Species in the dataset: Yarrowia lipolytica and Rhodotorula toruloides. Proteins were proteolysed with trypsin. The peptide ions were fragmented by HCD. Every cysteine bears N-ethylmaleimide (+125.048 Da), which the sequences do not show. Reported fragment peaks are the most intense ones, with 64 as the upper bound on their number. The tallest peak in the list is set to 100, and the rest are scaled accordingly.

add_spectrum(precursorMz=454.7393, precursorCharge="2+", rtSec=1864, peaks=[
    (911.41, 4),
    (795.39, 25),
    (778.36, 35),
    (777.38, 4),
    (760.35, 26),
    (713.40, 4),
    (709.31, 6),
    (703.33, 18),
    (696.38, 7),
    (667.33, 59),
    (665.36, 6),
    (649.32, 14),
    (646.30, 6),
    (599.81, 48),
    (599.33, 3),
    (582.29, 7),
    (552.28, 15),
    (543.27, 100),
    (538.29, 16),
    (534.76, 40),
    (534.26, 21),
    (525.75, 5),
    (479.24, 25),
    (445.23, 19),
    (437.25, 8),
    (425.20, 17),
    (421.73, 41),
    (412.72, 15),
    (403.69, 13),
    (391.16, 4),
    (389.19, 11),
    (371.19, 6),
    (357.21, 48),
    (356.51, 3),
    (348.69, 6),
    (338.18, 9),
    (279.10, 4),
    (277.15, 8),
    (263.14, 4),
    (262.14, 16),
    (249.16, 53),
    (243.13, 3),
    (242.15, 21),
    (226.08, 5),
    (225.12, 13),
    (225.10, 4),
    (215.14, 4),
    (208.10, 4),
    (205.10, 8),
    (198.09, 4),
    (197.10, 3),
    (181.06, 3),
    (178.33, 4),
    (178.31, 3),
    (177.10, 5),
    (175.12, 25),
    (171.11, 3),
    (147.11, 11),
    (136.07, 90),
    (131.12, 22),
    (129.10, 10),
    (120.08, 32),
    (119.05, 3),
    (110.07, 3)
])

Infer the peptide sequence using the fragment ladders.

Precursor record: m/z 454.7393 | charge 2+ | neutral mass 907.464 Da.

The y ladder begins at 19.018 (water plus a proton) and is read from the C-terminus:
y1 147.11: +128.09 = K
y2 262.14: +115.03 = D
y3 425.20: +163.06 = Y
y4 538.29: +113.09 = L/I
y5 667.33: +129.04 = E
y6 795.39: +128.06 = Q
From the last y ion to the whole peptide (MH+): 113.08 = L/I

b ladder, starting at 1.007 for a proton, read from the N-terminus:
b2 242.15: +241.14 = a gap consistent with L/I + Q
b3 371.19: +129.04 = E

The match is LQELYDK (calculated mass 907.465 Da). The mass differences alone cannot distinguish L from I.

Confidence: very high, 99%
What each peak is: imm Y (136.07), y(5) (667.33), y(6)-NH3 (778.36), y(6) (795.39), b(2) (242.15), y(3) (425.20), y(4) (538.29), y(2) (262.14), y(5)-H2O (649.32), b(2)-NH3 (225.12), y(1) (147.11), y(6)-H2O^2+ (389.19), y(1)-H2O (129.10), b(3) (371.19), y(6)-H2O (777.38)